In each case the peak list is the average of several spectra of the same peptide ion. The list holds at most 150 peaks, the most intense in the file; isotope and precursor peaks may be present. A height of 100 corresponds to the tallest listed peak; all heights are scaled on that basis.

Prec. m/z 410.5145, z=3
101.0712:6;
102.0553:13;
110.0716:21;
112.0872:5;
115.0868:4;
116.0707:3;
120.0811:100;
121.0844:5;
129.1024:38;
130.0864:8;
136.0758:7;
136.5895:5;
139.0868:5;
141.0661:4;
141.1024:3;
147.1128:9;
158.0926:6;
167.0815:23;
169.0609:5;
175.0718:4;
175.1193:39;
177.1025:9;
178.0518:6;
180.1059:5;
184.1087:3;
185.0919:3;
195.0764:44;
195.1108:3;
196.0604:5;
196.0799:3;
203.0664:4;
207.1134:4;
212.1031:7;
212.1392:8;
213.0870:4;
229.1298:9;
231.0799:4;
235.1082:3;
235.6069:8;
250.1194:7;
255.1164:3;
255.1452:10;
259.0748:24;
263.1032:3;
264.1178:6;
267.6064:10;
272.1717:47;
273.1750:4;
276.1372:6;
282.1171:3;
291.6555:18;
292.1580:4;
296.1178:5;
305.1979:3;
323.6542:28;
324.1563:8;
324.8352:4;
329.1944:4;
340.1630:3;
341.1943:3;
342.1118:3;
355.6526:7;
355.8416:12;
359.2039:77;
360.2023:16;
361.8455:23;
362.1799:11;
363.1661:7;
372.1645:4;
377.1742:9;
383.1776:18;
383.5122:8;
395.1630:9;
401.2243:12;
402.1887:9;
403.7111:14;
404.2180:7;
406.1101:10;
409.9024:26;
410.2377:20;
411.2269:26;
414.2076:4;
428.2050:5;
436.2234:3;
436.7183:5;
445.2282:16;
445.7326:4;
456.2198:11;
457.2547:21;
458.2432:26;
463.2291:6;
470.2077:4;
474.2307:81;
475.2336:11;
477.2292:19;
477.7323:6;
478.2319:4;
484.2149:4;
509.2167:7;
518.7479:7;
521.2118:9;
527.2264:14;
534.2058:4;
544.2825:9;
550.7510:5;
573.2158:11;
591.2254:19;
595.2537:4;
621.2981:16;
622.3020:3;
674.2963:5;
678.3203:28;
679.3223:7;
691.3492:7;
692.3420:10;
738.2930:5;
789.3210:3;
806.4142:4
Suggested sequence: EM(ox)M(ox)KGFDSPR (near certain, 99%)
Modified residues: oxidation on M2 and oxidation on M3; Molecular formula: C50H80N14O18S2; Calculated mass: 1228.5216 Da; Matched intensity: 51%; Organism: Escherichia coli
Identified fragments: 175.1193 [y1], 272.1717 [y2], 136.5895 [y2^2], 359.2039 [y3], 180.1059 [y3^2], 474.2307 [y4], 621.2981 [y5], 678.3203 [y6], 806.4142 [y7], 403.7111 [y7^2], 477.2292 [y8^2], 550.7510 [y9^2], 158.0926 [y1-NH3], 255.1452 [y2-NH3], 341.1943 [y3-H2O], 456.2198 [y4-H2O], 445.2282 [y8-CH4SO^2], 518.7479 [y9-CH4SO^2], 213.0870 [b2-CH4SO], 259.0748 [b2-H2O], 406.1101 [b3-H2O], 534.2058 [b4-H2O], 267.6064 [b4-H2O^2], 591.2254 [b5-H2O], 296.1178 [b5-H2O^2], 738.2930 [b6-H2O], 102.0553 [a1], 167.0815 [internal SP-H2O], 175.0718 [internal DS-CO], 185.0919 [internal SP], 203.0664 [internal DS], 235.1082 [internal FD-CO], 263.1032 [internal FD], 276.1372 [internal M(ox)K], 112.0872 [imm(R-NH3)], 120.0811 [imm(F)], 121.0844 [imm(F) M+1], 273.1750 [y2 M+1], 360.2023 [y3 M+1], 404.2180 [y7^2 M+1], 445.7326 [y8-CH4SO^2 M+1], 475.2336 [y4 M+1], 477.7323 [y8^2 M+1], 478.2319 [y8^2 M+2], 622.3020 [y5 M+1], 679.3223 [y6 M+1]

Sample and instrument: The sample under study is from Escherichia coli. Precursor fragmentation: HCD.